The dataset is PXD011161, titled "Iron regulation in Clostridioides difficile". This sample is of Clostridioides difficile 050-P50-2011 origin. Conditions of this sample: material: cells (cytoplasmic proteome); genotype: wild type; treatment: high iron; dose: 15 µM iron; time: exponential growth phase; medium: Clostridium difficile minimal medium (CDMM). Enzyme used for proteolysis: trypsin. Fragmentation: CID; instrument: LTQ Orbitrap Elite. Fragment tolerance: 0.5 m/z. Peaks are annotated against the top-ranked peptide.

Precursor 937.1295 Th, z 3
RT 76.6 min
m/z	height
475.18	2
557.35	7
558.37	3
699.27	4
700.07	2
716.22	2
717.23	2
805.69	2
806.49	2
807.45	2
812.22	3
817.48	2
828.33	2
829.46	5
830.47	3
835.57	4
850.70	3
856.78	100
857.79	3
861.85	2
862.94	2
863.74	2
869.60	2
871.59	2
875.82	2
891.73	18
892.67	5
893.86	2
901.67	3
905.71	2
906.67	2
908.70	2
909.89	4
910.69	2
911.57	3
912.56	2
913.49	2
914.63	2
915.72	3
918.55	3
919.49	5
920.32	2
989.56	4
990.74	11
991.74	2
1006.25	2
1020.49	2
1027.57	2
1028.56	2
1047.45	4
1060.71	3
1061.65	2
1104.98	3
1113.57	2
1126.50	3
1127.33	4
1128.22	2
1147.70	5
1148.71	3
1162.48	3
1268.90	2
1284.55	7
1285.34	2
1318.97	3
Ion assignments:
ion	m/z
y5	557.35
y7	817.48
y9	989.56
y10	1060.71
y11	1147.70
y15²⁺	805.69
y17²⁺	891.73
y19²⁺	990.74
y24³⁺	856.78
b9	1028.56
b21²⁺	1127.33
b24²⁺	1268.90
y5 iso1	558.37
y10 iso1	1061.65
y11 iso1	1148.71
Assignment: EIPM[Oxidation]DDLVVGDIVHLSAGDM[Oxidation]IPADVR (0.50); alternatively ELPM[Oxidation]DDLVVGDIVHLSAGDM[Oxidation]IPADVR (0.50)
The I/L forms fit the peaks equally well.